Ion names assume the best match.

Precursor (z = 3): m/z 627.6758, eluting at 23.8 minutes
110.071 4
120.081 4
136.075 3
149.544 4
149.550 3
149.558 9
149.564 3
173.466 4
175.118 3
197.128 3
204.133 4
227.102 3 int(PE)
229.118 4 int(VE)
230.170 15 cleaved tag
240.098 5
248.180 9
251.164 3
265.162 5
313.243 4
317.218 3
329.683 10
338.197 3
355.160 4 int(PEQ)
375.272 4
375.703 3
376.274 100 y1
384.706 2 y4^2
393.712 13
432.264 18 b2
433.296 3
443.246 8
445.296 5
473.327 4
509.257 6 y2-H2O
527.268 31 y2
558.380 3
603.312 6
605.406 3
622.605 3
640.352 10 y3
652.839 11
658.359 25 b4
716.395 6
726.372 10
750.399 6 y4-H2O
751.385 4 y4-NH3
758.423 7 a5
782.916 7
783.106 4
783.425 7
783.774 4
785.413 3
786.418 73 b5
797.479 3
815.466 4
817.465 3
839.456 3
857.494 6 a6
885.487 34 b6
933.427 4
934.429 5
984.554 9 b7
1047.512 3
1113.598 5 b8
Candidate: (+229.16)-TTPEQVVEQIC(+47.98)K(+229.16)
Confidence: 0.90
Modifications: a TMT 6/10/11-plex tag on the N-terminus, trioxidation on C11 and a TMT 6/10/11-plex tag on K12
Formula: C74[13C]8H139N17[15N]2O28S
Calculated monoisotopic mass: 1879.9967 Da
Species: Chaetomium thermophilum
Precursor neutral mass: 1880.006 Da

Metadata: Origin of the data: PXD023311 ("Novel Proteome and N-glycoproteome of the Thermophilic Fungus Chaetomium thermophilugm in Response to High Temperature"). Sample origin: Thermochaetoides thermophila. Digest: trypsin. Setup: Q Exactive Plus, HCD.